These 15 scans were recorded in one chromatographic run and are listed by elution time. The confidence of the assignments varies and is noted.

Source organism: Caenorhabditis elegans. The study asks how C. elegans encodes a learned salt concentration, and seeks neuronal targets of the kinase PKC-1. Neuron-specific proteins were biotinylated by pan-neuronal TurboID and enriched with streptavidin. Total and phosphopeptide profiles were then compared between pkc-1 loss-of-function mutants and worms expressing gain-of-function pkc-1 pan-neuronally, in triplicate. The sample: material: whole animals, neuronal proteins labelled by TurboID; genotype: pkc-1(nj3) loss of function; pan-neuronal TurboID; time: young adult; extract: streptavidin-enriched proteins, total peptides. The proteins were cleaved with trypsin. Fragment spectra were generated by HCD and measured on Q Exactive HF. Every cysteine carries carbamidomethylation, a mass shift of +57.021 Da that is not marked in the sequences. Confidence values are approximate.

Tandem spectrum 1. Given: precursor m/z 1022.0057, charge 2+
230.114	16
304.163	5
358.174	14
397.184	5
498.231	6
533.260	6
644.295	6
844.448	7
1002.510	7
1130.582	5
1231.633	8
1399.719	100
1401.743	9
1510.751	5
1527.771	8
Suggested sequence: TQQSAQPATQSAGPTETLAR
Estimated confidence: fairly high
Peak assignments: b2 = 230.114, b3 = 358.174, b5-H2O = 498.231, b6 = 644.295, y8 = 844.448, y10 = 1002.510, y11 = 1130.582, y12 = 1231.633, y14 = 1399.719, y15-NH3 = 1510.751, y15 = 1527.771

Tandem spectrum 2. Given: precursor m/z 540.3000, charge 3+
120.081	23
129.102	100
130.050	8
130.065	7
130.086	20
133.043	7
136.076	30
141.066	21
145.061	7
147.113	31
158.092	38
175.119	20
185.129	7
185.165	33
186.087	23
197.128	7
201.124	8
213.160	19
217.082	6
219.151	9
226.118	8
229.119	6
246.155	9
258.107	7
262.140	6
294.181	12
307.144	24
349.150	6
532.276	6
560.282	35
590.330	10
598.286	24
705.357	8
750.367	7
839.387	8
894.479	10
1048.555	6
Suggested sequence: KLDLTTNKDVALCK
Estimated confidence: fairly high
Peak assignments: y1-H2O = 129.102, y1-NH3 = 130.086, imm C(cam) = 133.043, y1 = 147.113, y2 = 307.144, y5 = 590.330, y6 = 705.357, y9 = 1048.555

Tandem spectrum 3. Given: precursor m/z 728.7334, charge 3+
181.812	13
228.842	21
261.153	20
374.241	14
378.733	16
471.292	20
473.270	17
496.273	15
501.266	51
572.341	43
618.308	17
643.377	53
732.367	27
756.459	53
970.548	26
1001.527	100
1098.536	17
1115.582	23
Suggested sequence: KTTAAVALVDVNPEDKSALNK
Estimated confidence: fairly high
Peak assignments: y2 = 261.153, y3 = 374.241, b8(2+) = 378.733, b5 = 473.270, y9(2+) = 501.266, b6 = 572.341, b7 = 643.377, b8 = 756.459, b10 = 970.548, y9 = 1001.527, y10-NH3 = 1098.536, y10 = 1115.582

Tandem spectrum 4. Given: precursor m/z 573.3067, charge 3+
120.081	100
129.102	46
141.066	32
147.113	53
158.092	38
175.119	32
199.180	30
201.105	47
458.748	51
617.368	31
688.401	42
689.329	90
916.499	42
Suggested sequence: TEAHLHIPMASGNVIK
Estimated confidence: fairly high
Peak assignments: y1-H2O = 129.102, y1 = 147.113, y9(2+) = 458.748, y6 = 617.368, y7 = 688.401, b6 = 689.329, y9 = 916.499

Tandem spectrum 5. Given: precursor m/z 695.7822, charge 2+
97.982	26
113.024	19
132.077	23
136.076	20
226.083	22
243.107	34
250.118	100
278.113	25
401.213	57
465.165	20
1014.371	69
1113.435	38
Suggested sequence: NYVEDDDSMFR
Estimated confidence: low
Peak assignments: imm Y = 136.076, a2 = 250.118, b2 = 278.113, y8 = 1014.371, y9 = 1113.435

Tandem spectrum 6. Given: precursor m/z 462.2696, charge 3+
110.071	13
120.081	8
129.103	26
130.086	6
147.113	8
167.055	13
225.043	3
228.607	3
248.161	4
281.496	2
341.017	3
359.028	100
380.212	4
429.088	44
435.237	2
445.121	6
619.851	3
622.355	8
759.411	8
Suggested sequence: KAAEILHGLGFTK
Estimated confidence: fairly high
Peak assignments: imm H = 110.071, imm F = 120.081, y1-H2O = 129.103, y1-NH3 = 130.086, y1 = 147.113, y2 = 248.161, y7(2+) = 380.212, b12(2+) = 619.851, y6 = 622.355, y7 = 759.411

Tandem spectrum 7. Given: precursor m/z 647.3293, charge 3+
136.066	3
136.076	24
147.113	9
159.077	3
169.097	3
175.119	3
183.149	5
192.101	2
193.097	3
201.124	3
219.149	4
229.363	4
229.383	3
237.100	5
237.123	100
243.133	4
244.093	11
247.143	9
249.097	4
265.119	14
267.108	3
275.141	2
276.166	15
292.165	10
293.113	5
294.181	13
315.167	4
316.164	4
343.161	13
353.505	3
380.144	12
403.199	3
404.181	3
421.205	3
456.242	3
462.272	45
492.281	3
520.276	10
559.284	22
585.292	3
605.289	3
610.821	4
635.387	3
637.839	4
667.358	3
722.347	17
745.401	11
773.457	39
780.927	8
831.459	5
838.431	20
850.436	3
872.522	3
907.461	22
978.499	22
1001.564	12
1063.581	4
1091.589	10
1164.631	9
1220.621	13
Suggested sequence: TYDAGVIELAGKYPGETR
Estimated confidence: high
Peak assignments: imm Y = 136.076, y1 = 175.119, a2 = 237.123, internal IE = 243.133, internal DAG = 244.093, b2 = 265.119, y2 = 276.166, internal KY = 292.165, internal DAGV = 343.161, b3 = 380.144, y5 = 559.284, y11(2+) = 610.821, y12(2+) = 667.358, y6 = 722.347, y14(2+) = 745.401, y15(2+) = 780.927, y16(2+) = 838.431, y7 = 850.436, y8 = 907.461, y9 = 978.499, y10 = 1091.589, y11 = 1220.621

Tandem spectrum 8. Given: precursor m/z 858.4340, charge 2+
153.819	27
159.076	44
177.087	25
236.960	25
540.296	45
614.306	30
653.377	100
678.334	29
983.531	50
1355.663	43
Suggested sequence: AFAHLITTGAQDELASA
Estimated confidence: fairly high
Peak assignments: y2-H2O = 159.076, y2 = 177.087, b5 = 540.296, b6 = 653.377, b13(2+) = 678.334, b10 = 983.531, b13 = 1355.663

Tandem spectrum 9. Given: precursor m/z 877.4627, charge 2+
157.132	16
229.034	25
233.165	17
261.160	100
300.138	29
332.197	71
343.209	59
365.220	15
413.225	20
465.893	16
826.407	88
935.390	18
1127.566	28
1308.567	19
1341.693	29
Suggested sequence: MPAITLSTLPSPSDPAR
Estimated confidence: fairly high
Peak assignments: b3 = 300.138, y3 = 343.209, b4 = 413.225, y8 = 826.407, y11 = 1127.566, y13 = 1341.693

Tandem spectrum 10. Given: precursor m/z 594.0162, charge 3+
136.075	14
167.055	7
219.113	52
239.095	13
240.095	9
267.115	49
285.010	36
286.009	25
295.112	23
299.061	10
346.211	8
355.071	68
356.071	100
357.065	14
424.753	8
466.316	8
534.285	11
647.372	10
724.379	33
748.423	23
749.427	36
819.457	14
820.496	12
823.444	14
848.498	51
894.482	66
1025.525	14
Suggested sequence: RVPLPEGVIATISTAQK
Estimated confidence: high
Peak assignments: y3 = 346.211, b8(2+) = 424.753, b4 = 466.316, y5 = 534.285, y6 = 647.372, y7 = 748.423, b7 = 749.427, y8 = 819.457, b8 = 848.498

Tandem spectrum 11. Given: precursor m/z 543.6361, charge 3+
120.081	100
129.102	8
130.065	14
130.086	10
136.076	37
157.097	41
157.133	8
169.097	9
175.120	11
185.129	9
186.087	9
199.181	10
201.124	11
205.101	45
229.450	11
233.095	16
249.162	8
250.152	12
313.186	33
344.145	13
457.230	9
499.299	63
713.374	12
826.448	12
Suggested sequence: LAQIPAGFANFPAGVR
Estimated confidence: fairly high
Peak assignments: imm F = 120.081, internal GV-CO = 129.102, internal GV = 157.097, a2 = 157.133, internal PA = 169.097, y1 = 175.120, b2 = 185.129, internal AN = 186.087, y5(2+) = 250.152, b3 = 313.186, y5 = 499.299

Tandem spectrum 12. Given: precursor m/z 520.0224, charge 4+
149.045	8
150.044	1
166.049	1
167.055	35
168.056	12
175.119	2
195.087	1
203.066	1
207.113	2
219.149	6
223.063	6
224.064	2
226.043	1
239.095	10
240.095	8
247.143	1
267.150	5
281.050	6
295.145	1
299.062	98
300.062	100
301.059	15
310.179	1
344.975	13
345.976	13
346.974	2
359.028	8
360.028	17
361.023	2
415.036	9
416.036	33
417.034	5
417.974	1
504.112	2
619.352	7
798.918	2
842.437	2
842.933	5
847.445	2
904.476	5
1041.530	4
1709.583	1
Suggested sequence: VFFSDVNKVHGPMPFSLR
Estimated confidence: fairly high
Peak assignments: y1 = 175.119, a2 = 219.149, b2 = 247.143, y5(2+) = 310.179, y5 = 619.352, y14(2+) = 798.918, y15(2+) = 842.437, b15-H2O(2+) = 842.933, y7 = 847.445, y8 = 904.476, y9 = 1041.530

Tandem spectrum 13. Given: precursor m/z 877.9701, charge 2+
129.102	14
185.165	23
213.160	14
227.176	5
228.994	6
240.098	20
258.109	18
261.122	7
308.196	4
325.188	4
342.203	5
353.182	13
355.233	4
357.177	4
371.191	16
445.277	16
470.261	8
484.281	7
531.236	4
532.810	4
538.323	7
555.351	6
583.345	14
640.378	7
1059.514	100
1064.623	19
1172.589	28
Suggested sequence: LVEQLLPECLDGLQK
Estimated confidence: fairly high
Peak assignments: y1-H2O = 129.102, a2 = 185.165, b2 = 213.160, internal LL = 227.176, internal EQ-H2O = 240.098, internal EQ = 258.109, b3 = 342.203, internal EQL-H2O = 353.182, internal QLL = 355.233, internal VEQ = 357.177, internal EQL = 371.191, y4 = 445.277, b4 = 470.261, a5 = 555.351, b5 = 583.345, y9 = 1059.514, y10 = 1172.589

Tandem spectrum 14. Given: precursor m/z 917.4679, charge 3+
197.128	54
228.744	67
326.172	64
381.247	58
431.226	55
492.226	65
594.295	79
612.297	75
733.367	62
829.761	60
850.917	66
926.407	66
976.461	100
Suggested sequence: YSITFLPVEPSAVEQLNEIQDTEK
Estimated confidence: low
Peak assignments: internal PV = 197.128, y4 = 492.226, b5-H2O = 594.295, b5 = 612.297, y6 = 733.367, y15(2+) = 850.917, y8 = 976.461

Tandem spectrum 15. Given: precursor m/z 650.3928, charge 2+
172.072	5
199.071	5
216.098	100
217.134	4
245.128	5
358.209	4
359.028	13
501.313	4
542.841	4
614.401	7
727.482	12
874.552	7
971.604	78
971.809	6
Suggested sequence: TNIPFLLNVLR
Estimated confidence: high
Peak assignments: b2-NH3 = 199.071, b2 = 216.098, internal PF-CO = 217.134, internal PF = 245.128, internal IPF = 358.209, y4 = 501.313, y9(2+) = 542.841, y5 = 614.401, y6 = 727.482, y7 = 874.552, y8 = 971.604